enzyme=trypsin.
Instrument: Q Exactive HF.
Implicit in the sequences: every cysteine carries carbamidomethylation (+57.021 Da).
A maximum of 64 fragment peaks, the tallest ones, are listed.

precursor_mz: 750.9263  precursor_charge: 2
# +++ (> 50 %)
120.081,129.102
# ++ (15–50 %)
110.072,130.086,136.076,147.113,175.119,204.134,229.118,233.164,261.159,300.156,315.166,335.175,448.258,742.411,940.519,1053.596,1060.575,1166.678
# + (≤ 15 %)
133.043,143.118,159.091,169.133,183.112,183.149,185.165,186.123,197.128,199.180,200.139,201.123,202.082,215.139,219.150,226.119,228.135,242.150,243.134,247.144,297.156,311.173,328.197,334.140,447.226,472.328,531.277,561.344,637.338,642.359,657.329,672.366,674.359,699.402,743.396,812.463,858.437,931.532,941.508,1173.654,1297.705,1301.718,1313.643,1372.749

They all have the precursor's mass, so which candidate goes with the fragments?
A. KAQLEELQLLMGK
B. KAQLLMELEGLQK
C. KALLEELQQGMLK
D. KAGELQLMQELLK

(A)

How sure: almost certain, 99%
Peak annotations: y1-H2O 129.102, y1-NH3 130.086, y1 147.113, b2-NH3 183.112, y2-H2O 186.123, b2 200.139, y2 204.134, b3-NH3 311.173, b3 328.197, y3 335.175, y4 448.258, y5 561.344, y11-H2O 2+ 642.359, y6-NH3 672.366, parent-NH3 2+ 742.411, y8 931.532, b8 940.519, b9 1053.596, y9 1060.575, b10 1166.678, y10 1173.654, b11 1297.705, y11 1301.718, y12 1372.749